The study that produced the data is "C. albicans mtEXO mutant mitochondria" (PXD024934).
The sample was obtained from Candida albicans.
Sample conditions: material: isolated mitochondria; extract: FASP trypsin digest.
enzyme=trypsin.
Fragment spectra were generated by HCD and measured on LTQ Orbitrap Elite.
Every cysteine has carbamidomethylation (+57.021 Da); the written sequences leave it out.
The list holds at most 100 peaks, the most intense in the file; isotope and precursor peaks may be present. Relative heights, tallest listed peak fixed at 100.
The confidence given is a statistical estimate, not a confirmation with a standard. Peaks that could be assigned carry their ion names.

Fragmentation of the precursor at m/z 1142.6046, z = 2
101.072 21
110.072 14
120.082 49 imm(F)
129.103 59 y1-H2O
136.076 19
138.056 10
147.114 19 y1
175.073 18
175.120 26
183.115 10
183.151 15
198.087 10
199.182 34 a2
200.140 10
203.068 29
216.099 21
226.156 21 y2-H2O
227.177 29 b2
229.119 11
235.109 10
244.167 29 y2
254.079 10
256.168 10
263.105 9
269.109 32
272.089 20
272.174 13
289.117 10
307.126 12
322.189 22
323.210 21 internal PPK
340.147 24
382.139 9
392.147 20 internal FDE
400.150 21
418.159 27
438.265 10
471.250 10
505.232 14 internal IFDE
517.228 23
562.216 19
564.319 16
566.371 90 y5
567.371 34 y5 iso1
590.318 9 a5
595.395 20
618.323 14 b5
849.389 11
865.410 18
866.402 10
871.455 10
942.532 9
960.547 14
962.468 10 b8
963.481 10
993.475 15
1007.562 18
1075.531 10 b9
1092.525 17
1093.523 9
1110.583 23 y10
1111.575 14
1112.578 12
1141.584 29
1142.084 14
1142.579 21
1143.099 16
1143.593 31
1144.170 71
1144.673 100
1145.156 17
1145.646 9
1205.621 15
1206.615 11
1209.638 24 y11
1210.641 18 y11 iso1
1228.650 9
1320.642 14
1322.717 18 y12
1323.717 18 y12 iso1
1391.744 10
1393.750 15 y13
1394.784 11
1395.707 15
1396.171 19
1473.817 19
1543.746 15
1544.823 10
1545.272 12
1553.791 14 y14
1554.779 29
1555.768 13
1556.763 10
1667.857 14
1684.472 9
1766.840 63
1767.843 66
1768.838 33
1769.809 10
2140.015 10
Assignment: IIFDELCALVDSNVEPPKPK
Assignment confidence: near certain
PTMs: only the fixed ones
Intensity explained: 29%
Bonds covered: 10 of 19
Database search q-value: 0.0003
Measured neutral mass: 2283.195 Da
Likely also present: DSSQVPDFSDIVQGEDLEFR/2 at m/z 1142.03, with 175.120 y1 | 203.068 b2 | 322.189 y2 | 418.159 b4 | 517.228 b5 | 564.319 y4 | 865.410 y7 | 1205.621 y10 | 1320.642 y11 | 1766.840 y15